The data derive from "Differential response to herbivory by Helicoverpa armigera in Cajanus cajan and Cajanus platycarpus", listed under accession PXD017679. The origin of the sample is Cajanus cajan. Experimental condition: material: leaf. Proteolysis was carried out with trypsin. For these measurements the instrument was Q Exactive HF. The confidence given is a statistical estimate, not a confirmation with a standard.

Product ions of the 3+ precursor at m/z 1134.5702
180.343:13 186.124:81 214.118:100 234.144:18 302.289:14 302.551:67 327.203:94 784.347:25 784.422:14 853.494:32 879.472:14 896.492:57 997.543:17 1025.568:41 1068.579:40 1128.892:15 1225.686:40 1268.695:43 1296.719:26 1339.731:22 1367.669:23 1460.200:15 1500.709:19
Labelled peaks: 186.124 y3++ | 896.492 y8+ | 997.543 y9+ | 1068.579 y10+ | 1268.695 y12+ | 1339.731 y13+ | 214.118 b2+ | 327.203 b3+ | 1500.709 b13+ | 879.472 y8-NH3+ | 1128.892 parent-NH3+++
Top hit: NVIIWGNHSSTQYPDVNHATVATPAGEK[Carbamyl]PVR
Assignment confidence: 0.40
Other candidates: none of these, probability 0.60